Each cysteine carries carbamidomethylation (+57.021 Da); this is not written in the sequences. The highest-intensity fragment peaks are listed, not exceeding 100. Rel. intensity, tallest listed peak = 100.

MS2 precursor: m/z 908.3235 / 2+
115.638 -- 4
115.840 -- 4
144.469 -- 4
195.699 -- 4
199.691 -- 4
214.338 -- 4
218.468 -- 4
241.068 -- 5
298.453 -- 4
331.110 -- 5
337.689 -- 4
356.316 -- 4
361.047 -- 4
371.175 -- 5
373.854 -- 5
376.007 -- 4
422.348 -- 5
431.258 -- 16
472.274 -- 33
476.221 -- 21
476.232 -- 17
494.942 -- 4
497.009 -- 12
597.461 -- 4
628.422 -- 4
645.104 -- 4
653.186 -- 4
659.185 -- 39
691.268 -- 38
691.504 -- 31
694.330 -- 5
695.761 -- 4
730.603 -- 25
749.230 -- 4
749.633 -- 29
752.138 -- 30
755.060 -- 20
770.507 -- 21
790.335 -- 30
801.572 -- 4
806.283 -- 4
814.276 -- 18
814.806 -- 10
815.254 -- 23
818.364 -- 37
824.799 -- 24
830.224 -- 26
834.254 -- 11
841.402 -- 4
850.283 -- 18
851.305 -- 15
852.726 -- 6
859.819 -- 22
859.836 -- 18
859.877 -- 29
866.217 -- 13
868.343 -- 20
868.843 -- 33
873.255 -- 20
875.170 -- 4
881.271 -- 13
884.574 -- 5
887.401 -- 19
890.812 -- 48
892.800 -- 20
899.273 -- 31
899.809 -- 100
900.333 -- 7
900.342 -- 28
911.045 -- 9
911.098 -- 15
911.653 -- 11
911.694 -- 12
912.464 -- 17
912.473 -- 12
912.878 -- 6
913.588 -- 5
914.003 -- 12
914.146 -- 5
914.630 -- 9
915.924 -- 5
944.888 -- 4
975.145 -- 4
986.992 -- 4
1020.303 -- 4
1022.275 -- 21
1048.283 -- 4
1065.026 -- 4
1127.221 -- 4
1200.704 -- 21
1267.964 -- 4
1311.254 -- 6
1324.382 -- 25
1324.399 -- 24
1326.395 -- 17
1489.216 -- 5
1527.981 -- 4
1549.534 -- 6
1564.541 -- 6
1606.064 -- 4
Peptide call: NHQLY(ph)CNDCY(ph)LR (confidence 0.90)
Intensity explained: 14% | Protein match: LIM domain only protein 7 (LMO7, Q8WWI1) | Species: Homo sapiens
Identified fragments:
mz,ion
691.27,y4
806.28,y5
1564.54,y10
851.31,y11^2
653.19,y8-H2O^2
476.22,b4-NH3
899.81,precursor-NH3^2

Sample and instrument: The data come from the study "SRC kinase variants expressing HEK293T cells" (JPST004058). Taxon: Homo sapiens. Experimental condition: strain: HEK293T; material: cell lysate; extract: TiO2 phosphopeptide enrichment. Proteolysis was carried out with trypsin.